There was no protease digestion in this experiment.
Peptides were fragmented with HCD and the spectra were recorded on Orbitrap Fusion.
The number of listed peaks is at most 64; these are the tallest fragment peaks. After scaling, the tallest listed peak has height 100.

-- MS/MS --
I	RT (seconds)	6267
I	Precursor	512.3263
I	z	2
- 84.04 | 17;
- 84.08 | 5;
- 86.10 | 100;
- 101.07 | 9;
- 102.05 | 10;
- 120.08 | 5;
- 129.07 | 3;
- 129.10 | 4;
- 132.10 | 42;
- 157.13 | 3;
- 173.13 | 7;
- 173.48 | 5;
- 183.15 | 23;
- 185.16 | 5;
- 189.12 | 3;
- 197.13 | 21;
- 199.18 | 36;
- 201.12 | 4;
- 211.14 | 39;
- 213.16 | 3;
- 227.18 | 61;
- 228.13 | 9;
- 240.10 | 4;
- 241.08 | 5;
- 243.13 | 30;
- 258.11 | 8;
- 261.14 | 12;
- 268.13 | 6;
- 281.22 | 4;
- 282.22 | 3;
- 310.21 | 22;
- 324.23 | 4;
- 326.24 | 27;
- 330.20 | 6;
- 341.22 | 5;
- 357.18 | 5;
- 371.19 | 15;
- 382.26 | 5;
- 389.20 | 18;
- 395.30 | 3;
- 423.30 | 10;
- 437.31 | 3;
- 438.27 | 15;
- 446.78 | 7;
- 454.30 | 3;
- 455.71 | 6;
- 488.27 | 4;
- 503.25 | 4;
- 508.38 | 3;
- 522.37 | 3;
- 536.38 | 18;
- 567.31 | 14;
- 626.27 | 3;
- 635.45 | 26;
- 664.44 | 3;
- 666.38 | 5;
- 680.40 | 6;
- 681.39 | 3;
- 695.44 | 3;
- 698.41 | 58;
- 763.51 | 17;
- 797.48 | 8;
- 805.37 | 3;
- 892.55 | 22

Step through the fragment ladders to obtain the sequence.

Taking the precursor at m/z 512.3263 with its charge of 2+, we get a neutral mass of 1022.638 Da.

y series | from C-terminus | start H2O + H+ (19.018):
y1 132.10: +113.08 = L/I
y2 261.14: +129.04 = E
y3 389.20: +128.06 = Q
y4 488.27: +99.07 = V
y6 698.41: +210.14 = a gap that fits L/I + P (order open)
y7 797.48: +99.07 = V
From: last y ion; to: whole peptide (MH+); difference: 226.17 = a gap consistent with L/I + L/I

b series, read from the N-terminus, beginning at a proton (1.007):
b2 227.18: +226.17 = a gap consistent with L/I + L/I
b3 326.24: +99.06 = V
b4 423.30: +97.06 = P
b5 536.38: +113.08 = L/I
b6 635.45: +99.07 = V
b7 763.51: +128.06 = Q
b8 892.55: +129.04 = E
Going from the last b ion to the whole peptide (MH+ minus water): 113.08 = L/I

Combined: [226.17 Da]VPLVQEL. These steps give only the mass of each gap. I and L are not distinguished.

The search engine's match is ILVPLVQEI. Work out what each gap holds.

226.17 = IL (calculated 226.168)
Total: 1022.638 Da calculated, 1022.638 Da from the precursor.

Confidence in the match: high, 99%
Annotated peaks: 132.10 y1, 261.14 y2, 389.20 y3, 488.27 y4, 698.41 y6, 797.48 y7, 227.18 b2, 326.24 b3, 423.30 b4, 536.38 b5, 635.45 b6, 763.51 b7, 892.55 b8, 243.13 y2-H2O, 371.19 y3-H2O, 680.40 y6-H2O, 681.39 y6-NH3, 199.18 a2, 395.30 a4, 508.38 a5, 183.15 PL-CO internal, 185.16 LV-CO internal, 197.13 VP internal, 211.14 PL internal, 213.16 LV internal, 228.13 VQ internal, 240.10 QE-H2O internal, 258.11 QE internal, 310.21 LVP internal, 341.22 LVQ internal, 357.18 VQE internal, 438.27 PLVQ internal, 567.31 PLVQE internal, 84.04 imm E-H2O, 86.10 imm L/I, 101.07 imm Q, 102.05 imm E